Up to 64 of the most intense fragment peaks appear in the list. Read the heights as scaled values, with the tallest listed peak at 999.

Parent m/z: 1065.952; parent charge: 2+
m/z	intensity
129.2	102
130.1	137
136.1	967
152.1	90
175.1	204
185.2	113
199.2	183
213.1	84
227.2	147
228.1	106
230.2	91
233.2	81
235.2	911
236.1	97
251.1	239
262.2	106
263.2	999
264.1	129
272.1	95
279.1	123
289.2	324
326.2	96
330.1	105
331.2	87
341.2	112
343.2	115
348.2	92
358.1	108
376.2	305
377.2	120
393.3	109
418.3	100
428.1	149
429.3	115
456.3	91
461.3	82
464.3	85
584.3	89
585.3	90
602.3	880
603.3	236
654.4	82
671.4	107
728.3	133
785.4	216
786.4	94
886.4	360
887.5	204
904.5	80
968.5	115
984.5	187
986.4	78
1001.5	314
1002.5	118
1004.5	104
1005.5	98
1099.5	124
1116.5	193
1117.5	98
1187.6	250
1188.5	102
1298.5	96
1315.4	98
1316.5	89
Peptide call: YVLLNDQADDTGGS(+79.97)PSENR
Chance of being right: 98%
Modified residues: phosphorylation on S14
Share of listed intensity explained: 56%
From protein: DCC-interacting protein 13-beta (Appl2, Q8K3G9)
Measured neutral mass: 2129.889 Da
Residues the ladder does not order: Y1-V2, L4-N5, D6-D9, D10-S14, P15-S16
Fragment annotation:
  175.1 y1
  235.2 a2
  263.2 b2
  289.2 y2
  348.2 a3
  358.1 b3-H2O
  376.2 b3
  418.3 y3
  461.3 a4
  584.3 y5-H2O
  585.3 b5-H2O
  602.3 y5
  603.3 b5
  671.4 y6-H3PO4
  728.3 y7-H3PO4
  785.4 y8-H3PO4
  786.4 y8-H3PO4 isotope
  886.4 y9-H3PO4
  887.5 y9-H3PO4 isotope
  984.5 y9 or y18++
  1001.5 y10-H3PO4
  1002.5 y10-H3PO4 isotope
  1004.5 a9
  1099.5 y10
  1116.5 y11-H3PO4
  1117.5 y11-H3PO4 isotope

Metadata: Material from Mus musculus was analysed. Spectra were acquired on Orbitrap Fusion Lumos. Fragment tolerance: 0.5 m/z.